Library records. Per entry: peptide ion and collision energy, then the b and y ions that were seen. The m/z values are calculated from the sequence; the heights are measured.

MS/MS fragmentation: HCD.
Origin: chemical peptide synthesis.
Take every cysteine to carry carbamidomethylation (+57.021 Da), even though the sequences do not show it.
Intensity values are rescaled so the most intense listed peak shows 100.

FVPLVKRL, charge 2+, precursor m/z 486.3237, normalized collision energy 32
(363.255, 100) y6++;
(725.503, 69) y6;
(515.366, 31) y4;
(628.450, 19) y5;
(416.298, 7) y3;
(247.144, 6) b2;
(314.729, 4) y5++;
(412.789, 2) y7++;
(288.203, 1) y2

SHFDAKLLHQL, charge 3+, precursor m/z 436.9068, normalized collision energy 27
(225.098, 100) b2;
(487.194, 97) b4;
(411.763, 70) y7++;
(525.280, 45) b9++;
(623.388, 41) y5;
(397.219, 27) y3;
(510.303, 27) y4;
(558.231, 25) b5;
(542.811, 24) y9++;
(372.167, 16) b3;
(260.160, 14) y2;
(132.102, 13) y1;
(589.309, 13) b10++;
(376.245, 9) y6++;
(686.326, 9) b6;
(400.208, 7) b7++;
(312.197, 6) y5++;
(611.341, 6) y10++;
(343.666, 4) b6++;
(469.277, 3) y8++;
(751.482, 3) y6;
(799.410, 3) b7

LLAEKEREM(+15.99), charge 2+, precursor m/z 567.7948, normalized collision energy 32
(908.414, 100) y7;
(454.711, 65) y7++;
(511.253, 50) y8++;
(227.175, 44) b2;
(708.334, 40) y5;
(837.377, 36) y6;
(580.240, 29) y4;
(298.213, 13) b3;
(451.197, 10) y3;
(166.053, 9) y1;
(419.192, 9) y6++;
(354.671, 8) y5++;
(1021.498, 8) y8;
(485.272, 5) b8++;
(427.255, 3) b4;
(420.751, 2) b7++;
(684.393, 2) b6;
(295.096, 1) y2;
(840.494, 1) b7

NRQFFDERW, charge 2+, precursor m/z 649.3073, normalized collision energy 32
(808.374, 100) b6;
(490.241, 88) y3;
(361.198, 14) y2;
(547.262, 13) b8++;
(271.151, 10) b2;
(937.416, 10) b7;
(1027.463, 10) y7;
(899.405, 9) y6;
(693.347, 7) b5;
(752.336, 7) y5;
(205.097, 6) y1;
(546.278, 5) b4;
(605.268, 5) y4;
(399.210, 3) b3;
(592.286, 2) y8++

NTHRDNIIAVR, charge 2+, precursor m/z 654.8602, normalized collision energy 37
(175.119, 100) y1;
(800.462, 55) y7;
(426.210, 40) b7++;
(685.436, 40) y6;
(1035.533, 30) b9;
(851.412, 25) b7;
(345.224, 20) y3;
(369.668, 20) b6++;
(547.315, 20) y9++;
(624.285, 20) b5;
(482.752, 15) b8++;
(509.258, 15) b4;
(518.270, 15) b9++;
(738.328, 15) b6;
(964.496, 15) b8;
(1134.601, 15) b10;
(458.309, 10) y4;
(274.187, 5) y2

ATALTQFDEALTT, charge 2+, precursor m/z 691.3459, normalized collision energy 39
(221.113, 100) y2;
(120.066, 74) y1;
(173.092, 45) b2;
(244.129, 28) b3;
(357.213, 23) b4;
(458.261, 15) b5;
(586.320, 11) b6;
(733.388, 11) b7;
(848.415, 6) b8;
(977.457, 6) b9

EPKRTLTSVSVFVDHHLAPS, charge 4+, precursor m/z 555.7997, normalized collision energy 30
(203.103, 100) y2;
(611.992, 15) b16+++;
(511.299, 11) b4;
(848.954, 10) b15++;
(673.365, 9) b18+++;
(506.793, 8) b9++;
(780.425, 8) b14++;
(550.309, 7) b10++;
(274.140, 5) y3;
(599.843, 5) b11++;
(106.050, 4) y1;
(457.259, 4) b8++;
(649.686, 4) b17+++;
(722.912, 4) b13++;
(306.677, 3) b5++;
(400.231, 3) b11+++;
(413.743, 3) b7++;
(524.283, 3) y5;
(566.305, 3) b15+++;
(725.430, 3) b6;
(826.478, 3) b7;
(917.484, 3) b16++;
(276.164, 2) b7+++;
(363.219, 2) b6++;
(482.277, 2) b13+++;
(748.381, 2) y14++;
(776.369, 2) y7;
(913.510, 2) b8;
(1012.579, 2) b9;
(1022.505, 2) y9;
(355.198, 1) b3;
(665.365, 1) y18+++;
(1121.574, 1) y10

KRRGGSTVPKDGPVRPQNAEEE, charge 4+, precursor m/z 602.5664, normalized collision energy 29
(711.054, 100) b20+++;
(754.068, 48) b21+++;
(668.040, 30) b19+++;
(148.060, 23) y1;
(591.839, 16) b11++;
(644.361, 14) b18+++;
(277.103, 7) y2;
(531.310, 7) b15+++;
(606.347, 7) b17+++;
(534.325, 6) b10++;
(421.751, 5) b8++;
(394.895, 2) b11+++;
(413.902, 2) b12+++;
(479.276, 2) b14+++;
(620.349, 2) b12++

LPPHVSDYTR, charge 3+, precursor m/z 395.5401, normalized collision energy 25
(536.265, 100) y9++;
(487.738, 63) y8++;
(439.212, 29) y7++;
(641.289, 21) y5;
(740.357, 19) y6;
(554.257, 7) y4;
(211.144, 5) b2;
(877.416, 5) y7;
(175.119, 4) y1;
(445.256, 3) b4;
(276.167, 2) y2;
(974.469, 2) y8

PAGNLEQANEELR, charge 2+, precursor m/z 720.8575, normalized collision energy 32
(988.469, 100) y8;
(1272.618, 70) y11;
(859.427, 69) y7;
(731.368, 46) y6;
(1101.553, 41) y9;
(1343.655, 40) y12;
(340.162, 38) b4;
(169.097, 33) b2;
(288.203, 24) y2;
(660.331, 24) y5;
(226.119, 22) b3;
(1215.596, 17) y10;
(453.246, 15) b5;
(175.119, 14) y1;
(417.246, 11) y3;
(546.288, 8) y4;
(582.288, 7) b6;
(710.347, 5) b7;
(1153.512, 3) b11;
(672.331, 2) y12++;
(781.384, 2) b8

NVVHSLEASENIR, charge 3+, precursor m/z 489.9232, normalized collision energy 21
(627.826, 100) y11++;
(214.119, 46) b2;
(309.664, 42) y5++;
(618.321, 41) y5;
(345.182, 32) y6++;
(390.206, 31) b7++;
(402.246, 30) y3;
(531.289, 29) y4;
(689.358, 26) y6;
(425.725, 20) b8++;
(779.405, 15) b7;
(469.241, 8) b9++;
(175.119, 7) y1;
(677.360, 7) y12++;
(818.400, 7) y7;
(850.442, 7) b8;
(288.203, 6) y2;
(578.291, 6) y10++;
(325.685, 5) b6++;
(409.704, 5) y7++;
(650.362, 5) b6;
(1018.516, 4) y9;
(266.148, 3) y4++;
(537.278, 3) b5;
(313.187, 2) b3;
(450.246, 2) b4;
(269.143, 1) b5++;
(533.762, 1) b10++

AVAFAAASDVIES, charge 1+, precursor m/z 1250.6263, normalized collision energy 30
(531.293, 100) b6;
(460.255, 66) b5;
(602.330, 66) b7;
(804.389, 58) b9;
(389.218, 37) b4;
(242.150, 36) b3;
(903.457, 28) b10;
(689.362, 16) b8;
(171.113, 11) b2

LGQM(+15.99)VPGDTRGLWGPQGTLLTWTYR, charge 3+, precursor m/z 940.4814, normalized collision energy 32
(1138.085, 100) y20++;
(1003.534, 35) y17++;
(299.171, 19) b3;
(446.207, 19) b4;
(1187.619, 12) y21++;
(1110.594, 8) y9;
(175.119, 6) y1;
(545.275, 6) b5;
(726.357, 5) y5;
(839.441, 5) y6;
(1089.558, 5) y19++;
(1392.727, 5) y12;
(625.309, 4) y4;
(952.525, 4) y7;
(1261.136, 4) y22++;
(1335.706, 4) y11;
(171.113, 2) b2;
(439.230, 2) y3;
(668.356, 2) y11++;
(1053.573, 2) y8;
(1061.047, 2) y18++;
(1238.653, 2) y10;
(1241.631, 1) b12;
(1578.806, 1) y13

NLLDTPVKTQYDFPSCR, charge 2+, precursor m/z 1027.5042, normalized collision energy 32
(666.303, 100) y5;
(1497.715, 55) y12;
(228.134, 48) b2;
(1173.499, 40) y9;
(519.234, 31) y4;
(749.361, 22) y12++;
(341.218, 20) b3;
(1301.594, 20) y10;
(799.885, 19) y13++;
(1072.452, 16) y8;
(944.393, 14) y7;
(1713.790, 14) y14;
(651.301, 13) y10++;
(1388.706, 12) b12;
(456.245, 11) b4;
(781.330, 10) y6;
(1598.763, 10) y13;
(557.293, 8) b5;
(913.941, 7) y15++;
(175.119, 6) y1;
(1400.663, 6) y11;
(422.182, 5) y3;
(857.399, 5) y14++;
(982.557, 4) b9;
(335.150, 2) y2;
(654.346, 2) b6;
(753.414, 2) b7;
(970.483, 2) y16++;
(1535.774, 2) b13;
(1826.874, 2) y15;
(881.509, 1) b8